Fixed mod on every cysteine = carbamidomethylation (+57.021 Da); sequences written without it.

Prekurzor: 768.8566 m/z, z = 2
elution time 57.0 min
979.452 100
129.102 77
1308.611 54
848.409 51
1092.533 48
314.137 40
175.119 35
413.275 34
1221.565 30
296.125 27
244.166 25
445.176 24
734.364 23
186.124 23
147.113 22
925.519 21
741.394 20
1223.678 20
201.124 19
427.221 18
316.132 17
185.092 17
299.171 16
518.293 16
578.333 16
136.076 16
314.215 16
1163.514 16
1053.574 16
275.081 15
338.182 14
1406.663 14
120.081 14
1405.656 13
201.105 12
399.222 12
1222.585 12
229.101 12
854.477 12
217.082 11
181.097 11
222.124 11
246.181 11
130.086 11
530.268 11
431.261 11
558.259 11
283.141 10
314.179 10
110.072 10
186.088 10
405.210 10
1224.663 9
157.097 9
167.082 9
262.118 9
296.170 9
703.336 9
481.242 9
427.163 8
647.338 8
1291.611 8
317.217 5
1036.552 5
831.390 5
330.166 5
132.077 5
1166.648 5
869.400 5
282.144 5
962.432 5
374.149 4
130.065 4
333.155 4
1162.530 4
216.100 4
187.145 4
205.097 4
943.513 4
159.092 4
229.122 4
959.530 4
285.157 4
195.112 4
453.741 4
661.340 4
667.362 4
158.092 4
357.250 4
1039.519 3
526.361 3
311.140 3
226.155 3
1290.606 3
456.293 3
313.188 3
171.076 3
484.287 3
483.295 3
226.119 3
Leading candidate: MPSEIMNSELTER (0.99)
Modifications: none
Error: +1.7 ppm
Bond coverage: 11 of 12
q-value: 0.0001
Assigned peaks:
979.45  y8
1308.61  y11
848.41  y7
1092.53  y9
314.14  int. PSE
175.12  y1
1221.57  y10
296.13  int. PSE-H2O
445.18  b4
734.36  y6
427.22  int. PSEI
316.13  b3
518.29  y4
1406.66  y12 isotope
1405.66  y12
201.11  a2
229.10  b2
530.27  a5
558.26  b5
405.21  y3
703.34  y12++
427.16  b4-H2O
647.34  y5
831.39  y7-NH3
330.17  int. SEI
962.43  y8-NH3
158.09  y1-NH3
1290.61  y11-H2O

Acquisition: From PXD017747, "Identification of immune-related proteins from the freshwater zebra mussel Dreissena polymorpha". The sample comes from Dreissena polymorpha. Hemolymph centrifuged into hemocytes (Tri-reagent extraction) and plasma (acetone precipitation); short SDS-PAGE migration, single band, trypsin digestion; nanoLC C18 90 min gradient, Q Exactive HF data-dependent Top20, spectral counting. enzyme=trypsin. MS instrument: Q Exactive HF.